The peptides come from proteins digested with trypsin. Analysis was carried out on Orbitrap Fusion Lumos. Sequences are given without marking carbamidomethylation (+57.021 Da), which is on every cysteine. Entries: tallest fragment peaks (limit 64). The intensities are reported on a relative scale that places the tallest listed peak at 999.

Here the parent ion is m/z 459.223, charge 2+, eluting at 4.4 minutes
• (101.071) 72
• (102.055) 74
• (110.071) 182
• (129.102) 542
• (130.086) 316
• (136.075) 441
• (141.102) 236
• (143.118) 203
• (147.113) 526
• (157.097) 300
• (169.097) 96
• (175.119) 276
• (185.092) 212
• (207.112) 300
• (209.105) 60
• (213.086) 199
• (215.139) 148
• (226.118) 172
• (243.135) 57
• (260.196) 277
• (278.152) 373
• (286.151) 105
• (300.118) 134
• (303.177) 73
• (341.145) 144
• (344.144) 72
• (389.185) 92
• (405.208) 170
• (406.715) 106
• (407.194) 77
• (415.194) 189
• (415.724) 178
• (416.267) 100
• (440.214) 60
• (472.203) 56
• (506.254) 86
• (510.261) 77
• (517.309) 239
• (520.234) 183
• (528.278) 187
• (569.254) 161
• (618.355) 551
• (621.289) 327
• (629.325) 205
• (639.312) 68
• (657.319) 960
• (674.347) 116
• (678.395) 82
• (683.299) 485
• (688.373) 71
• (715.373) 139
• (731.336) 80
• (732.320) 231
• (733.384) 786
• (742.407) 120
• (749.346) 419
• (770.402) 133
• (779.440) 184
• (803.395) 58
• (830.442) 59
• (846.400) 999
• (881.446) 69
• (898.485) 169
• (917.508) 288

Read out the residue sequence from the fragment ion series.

A neutral mass of 916.431 Da follows from the precursor at m/z 459.223 with charge 2+.

y series, C-terminal end first, starting from the mass of water plus a proton (19.018):
y1 147.113: +128.095 = K
y2 278.152: +131.039 = M
y3 407.194: +129.042 = E
y5 621.289: +214.095 = a gap, perhaps D + V
y6 749.346: +128.057 = Q
y7 846.400: +97.054 = P
From: last y ion; to: whole peptide (MH+); difference: 71.04 = A

These singly charged ions give only part of the sequence: APQ[gap 214.095]EMK.

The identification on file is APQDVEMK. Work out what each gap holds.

214.095 = DV (calculated 214.095)
Calculated mass 916.432 Da; observed 916.431 Da.

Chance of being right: 0.99
Peak labels: 101.07 [Imm-Q], 102.06 [Imm-E], 129.10 [y1-18], 130.09 [y1-17], 141.10 [a2], 147.11 [y1], 169.10 [b2], 278.15 [y2], 341.15 [internal PQD], 344.14 [internal DVE], 389.19 [y3-18], 407.19 [y3], 415.19 [y7-17^2], 440.21 [internal PQDV], 472.20 [internal QDVE], 569.25 [internal PQDVE], 621.29 [y5], 731.34 [y6-18], 732.32 [y6-17], 749.35 [y6], 846.40 [y7]